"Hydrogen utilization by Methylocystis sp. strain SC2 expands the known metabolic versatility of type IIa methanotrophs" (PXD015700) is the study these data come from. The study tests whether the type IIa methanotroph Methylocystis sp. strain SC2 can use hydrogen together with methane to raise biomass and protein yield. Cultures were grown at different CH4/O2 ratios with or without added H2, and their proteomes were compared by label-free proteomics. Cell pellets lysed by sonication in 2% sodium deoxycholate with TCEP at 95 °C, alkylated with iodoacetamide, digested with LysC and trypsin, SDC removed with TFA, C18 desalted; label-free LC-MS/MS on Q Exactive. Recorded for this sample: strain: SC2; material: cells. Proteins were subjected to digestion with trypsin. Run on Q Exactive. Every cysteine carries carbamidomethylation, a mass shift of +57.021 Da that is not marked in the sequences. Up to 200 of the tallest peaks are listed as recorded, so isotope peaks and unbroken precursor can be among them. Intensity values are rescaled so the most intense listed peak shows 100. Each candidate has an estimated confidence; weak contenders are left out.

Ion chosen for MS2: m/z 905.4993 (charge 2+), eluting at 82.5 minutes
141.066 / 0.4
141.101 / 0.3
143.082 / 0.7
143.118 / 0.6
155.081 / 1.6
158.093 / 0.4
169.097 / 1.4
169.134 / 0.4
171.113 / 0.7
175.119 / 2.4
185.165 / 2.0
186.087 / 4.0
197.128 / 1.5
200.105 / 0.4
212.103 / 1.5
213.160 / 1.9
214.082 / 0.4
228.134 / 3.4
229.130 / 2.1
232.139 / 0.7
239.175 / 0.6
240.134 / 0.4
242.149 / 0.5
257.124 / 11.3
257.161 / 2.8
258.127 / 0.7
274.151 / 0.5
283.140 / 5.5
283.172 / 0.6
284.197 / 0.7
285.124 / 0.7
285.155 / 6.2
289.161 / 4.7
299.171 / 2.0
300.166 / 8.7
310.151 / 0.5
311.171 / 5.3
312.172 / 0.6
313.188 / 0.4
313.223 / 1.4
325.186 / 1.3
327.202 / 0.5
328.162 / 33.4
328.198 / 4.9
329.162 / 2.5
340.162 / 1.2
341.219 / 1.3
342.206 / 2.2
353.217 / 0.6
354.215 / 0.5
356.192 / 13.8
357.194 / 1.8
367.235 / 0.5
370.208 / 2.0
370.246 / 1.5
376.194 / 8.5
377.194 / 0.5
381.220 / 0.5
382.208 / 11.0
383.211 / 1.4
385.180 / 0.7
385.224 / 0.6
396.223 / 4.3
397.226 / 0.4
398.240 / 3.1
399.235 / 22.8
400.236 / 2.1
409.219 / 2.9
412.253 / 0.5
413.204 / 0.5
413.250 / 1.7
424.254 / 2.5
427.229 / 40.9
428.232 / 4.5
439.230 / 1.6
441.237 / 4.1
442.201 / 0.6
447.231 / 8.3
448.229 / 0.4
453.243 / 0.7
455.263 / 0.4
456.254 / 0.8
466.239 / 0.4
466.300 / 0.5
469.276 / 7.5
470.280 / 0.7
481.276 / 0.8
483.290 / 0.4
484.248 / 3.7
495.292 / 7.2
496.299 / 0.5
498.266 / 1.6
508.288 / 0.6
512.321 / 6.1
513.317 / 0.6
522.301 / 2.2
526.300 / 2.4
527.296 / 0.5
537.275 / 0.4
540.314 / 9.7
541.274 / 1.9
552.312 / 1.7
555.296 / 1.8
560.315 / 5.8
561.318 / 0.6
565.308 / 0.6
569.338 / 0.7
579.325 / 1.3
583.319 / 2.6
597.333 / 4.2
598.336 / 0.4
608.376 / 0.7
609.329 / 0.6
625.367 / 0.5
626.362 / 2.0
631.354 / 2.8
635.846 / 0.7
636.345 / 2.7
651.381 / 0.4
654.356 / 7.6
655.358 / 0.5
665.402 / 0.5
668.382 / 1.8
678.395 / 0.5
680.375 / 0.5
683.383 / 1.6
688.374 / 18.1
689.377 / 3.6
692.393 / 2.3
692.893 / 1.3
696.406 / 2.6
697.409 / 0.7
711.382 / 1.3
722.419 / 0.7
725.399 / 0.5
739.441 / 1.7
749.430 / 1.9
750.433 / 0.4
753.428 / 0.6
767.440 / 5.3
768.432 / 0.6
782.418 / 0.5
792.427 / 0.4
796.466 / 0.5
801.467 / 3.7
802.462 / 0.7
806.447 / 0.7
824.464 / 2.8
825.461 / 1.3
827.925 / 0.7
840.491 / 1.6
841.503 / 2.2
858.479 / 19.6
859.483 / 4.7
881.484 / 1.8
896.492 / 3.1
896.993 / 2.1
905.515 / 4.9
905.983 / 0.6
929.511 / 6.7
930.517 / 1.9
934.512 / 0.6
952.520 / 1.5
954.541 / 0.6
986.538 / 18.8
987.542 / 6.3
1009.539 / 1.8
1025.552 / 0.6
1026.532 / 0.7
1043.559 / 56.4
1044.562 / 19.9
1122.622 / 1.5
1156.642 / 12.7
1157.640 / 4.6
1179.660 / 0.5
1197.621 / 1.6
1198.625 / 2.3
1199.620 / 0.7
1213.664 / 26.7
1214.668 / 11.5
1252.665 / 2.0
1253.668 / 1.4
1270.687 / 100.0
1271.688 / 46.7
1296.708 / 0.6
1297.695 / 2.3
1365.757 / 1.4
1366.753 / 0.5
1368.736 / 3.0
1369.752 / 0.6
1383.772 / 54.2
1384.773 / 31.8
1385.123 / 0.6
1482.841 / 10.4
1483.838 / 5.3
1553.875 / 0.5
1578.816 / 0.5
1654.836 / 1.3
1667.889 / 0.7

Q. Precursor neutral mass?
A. It is 1808.984 Da, since (m/z − 1.00728) × 2 gives that value.

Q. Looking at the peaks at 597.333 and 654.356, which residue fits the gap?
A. The gap is 57.023, which matches glycine (G), residue mass 57.021.

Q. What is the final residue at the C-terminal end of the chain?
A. R = arginine.

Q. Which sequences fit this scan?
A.
1) AAGGAVIGGLGGAGIGALASGGR, 0.99

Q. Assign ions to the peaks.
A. 143.08: b2+, 143.12: internal-AV-CO, 158.09: y1-NH3+, 171.11: internal-AV, 175.12: y1+, 185.17: internal-VI-CO, 186.09: internal-AGG, 200.11: b3+, 213.16: internal-VI, 228.13: internal-GAV, 229.13: a4+, 232.14: y2+, 242.15: internal-AGI, 257.12: b4+, 258.13: b4+ isotope, 284.20: internal-AVI, 285.16: internal-GGAV, 289.16: y3+, 299.17: internal-LGGA, 300.17: a5+, 310.15: b5-H2O+, 313.19: internal-GALA, 327.20: internal-VIGG, 328.16: b5+, 329.16: b5+ isotope, 341.22: internal-GAVI, 376.19: y4+, 377.19: y4+ isotope, 399.24: a6+, 400.24: a6+ isotope, 409.22: b6-H2O+, 427.23: b6+, 428.23: b6+ isotope, 447.23: y5+, 456.25: y11-H2O++, 512.32: a7+, 522.30: b7-H2O+, 540.31: b7+, 560.32: y6+, 561.32: y6+ isotope, 569.34: a8+, 579.33: b8-H2O+, 597.33: b8+, 598.34: b8+ isotope, 626.36: a9+, 631.35: y7+, 635.85: y16++, 636.35: b9-H2O+, 654.36: b9+, 655.36: b9+ isotope, 683.38: y17-H2O++, 688.37: y8+, 689.38: y8+ isotope, 692.39: y17++, 692.89: y17++ isotope, 739.44: a10+, 749.43: b10-H2O+, 750.43: b10-H2O+ isotope, 767.44: b10+, 768.43: y19-H2O++, 796.47: a11+, 806.45: b11-H2O+, 824.46: b11+, 825.46: b11+ isotope, 858.48: y10+, 859.48: y10+ isotope, 881.48: b12+, 896.49: parent-H2O++, 896.99: parent-H2O++ isotope, 929.51: y11+, 930.52: y11+ isotope, 934.51: b13-H2O+, 952.52: b13+, 986.54: y12+, 987.54: y12+ isotope, 1009.54: b14+, 1025.55: y13-H2O+, 1026.53: y13-NH3+, 1043.56: y13+, 1044.56: y13+ isotope, 1122.62: b15+, 1156.64: y14+, 1157.64: y14+ isotope, 1213.66: y15+, 1214.67: y15+ isotope, 1252.67: y16-H2O+, 1253.67: y16-H2O+ isotope, 1270.69: y16+, 1271.69: y16+ isotope, 1365.76: y17-H2O+, 1366.75: y17-H2O+ isotope, 1383.77: y17+, 1384.77: y17+ isotope, 1482.84: y18+, 1483.84: y18+ isotope, 1553.88: y19+

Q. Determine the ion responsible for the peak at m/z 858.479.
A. What appears at m/z 858.479 is y10+, namely the last 10 residues (GIGALASGGR), charge 1+.